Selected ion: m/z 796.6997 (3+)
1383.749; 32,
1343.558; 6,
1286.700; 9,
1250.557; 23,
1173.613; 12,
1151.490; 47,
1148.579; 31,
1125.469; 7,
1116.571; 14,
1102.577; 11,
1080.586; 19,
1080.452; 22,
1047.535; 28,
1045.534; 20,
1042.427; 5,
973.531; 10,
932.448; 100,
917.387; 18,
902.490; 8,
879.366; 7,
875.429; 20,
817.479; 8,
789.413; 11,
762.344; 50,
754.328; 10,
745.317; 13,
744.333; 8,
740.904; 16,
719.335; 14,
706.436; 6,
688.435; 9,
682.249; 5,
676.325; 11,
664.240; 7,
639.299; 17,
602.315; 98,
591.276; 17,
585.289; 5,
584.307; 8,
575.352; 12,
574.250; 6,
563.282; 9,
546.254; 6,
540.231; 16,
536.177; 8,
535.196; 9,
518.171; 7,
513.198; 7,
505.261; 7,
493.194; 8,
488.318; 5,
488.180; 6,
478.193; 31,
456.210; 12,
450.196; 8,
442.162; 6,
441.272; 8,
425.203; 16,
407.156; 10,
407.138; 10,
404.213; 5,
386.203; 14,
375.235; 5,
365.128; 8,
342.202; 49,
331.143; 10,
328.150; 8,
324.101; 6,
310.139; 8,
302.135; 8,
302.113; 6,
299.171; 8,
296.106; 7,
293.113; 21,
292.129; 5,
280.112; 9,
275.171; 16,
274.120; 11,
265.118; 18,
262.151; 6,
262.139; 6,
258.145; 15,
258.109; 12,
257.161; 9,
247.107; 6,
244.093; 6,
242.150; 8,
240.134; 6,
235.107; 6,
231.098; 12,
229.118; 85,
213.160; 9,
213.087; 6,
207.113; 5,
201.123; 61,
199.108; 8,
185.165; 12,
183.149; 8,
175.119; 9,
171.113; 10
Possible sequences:
* YENAIQC[Carbamidomethyl]YTEAIGLC[Carbamidomethyl]PTEQK - 0.99
PTMs: carbamidomethylation on C7 and carbamidomethylation on C15
Monoisotopic mass: 2387.0773 Da
Mass error: -0.0 ppm
Cleavages seen: 16 of 19
Measured neutral mass: 2387.077 Da
Stretches of unproven order: Y1-E2, T9-E10, Q19-K20
Interpreted peaks: y2 +QK = 275.171; y3 +E = 404.213; y4 +T = 505.261; y5 +P = 602.315; y6 +C[Carbamidomethyl] = 762.344; y7 +L = 875.429; y8 +G = 932.448; y9 +I = 1045.534; y10 +A = 1116.571; b2 +YE = 293.113; b3 +N = 407.156; b4 +A = 478.193; b5 +I = 591.276; b6 +Q = 719.335; b7 +C[Carbamidomethyl] = 879.366; b8 +Y = 1042.427; b11 +TEA = 1343.558; y2-H2O = 257.161; y2-NH3 = 258.145; y3-H2O = 386.203; y5-H2O = 584.307; y5-NH3 = 585.289; y6-H2O = 744.333; y6-NH3 = 745.317; b5-NH3 = 574.250; b9-H2O = 1125.469; a2 = 265.118; a4 = 450.196; a5 = 563.282; int. AIG = 242.150; int. NAI = 299.171; int. TEA = 302.135; int. PTE-H2O = 310.139; int. PTE = 328.150; int. GLC[Carbamidomethyl] = 331.143; int. PTEQ = 456.210; int. C[Carbamidomethyl]PTE = 488.180

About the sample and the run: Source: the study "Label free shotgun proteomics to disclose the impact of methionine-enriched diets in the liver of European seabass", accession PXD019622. The sample under study is from Dicentrarchus labrax. Recorded for this sample: material: liver; time: 85 days of feeding. The enzyme used for digestion was trypsin. Instrument used: Q Exactive.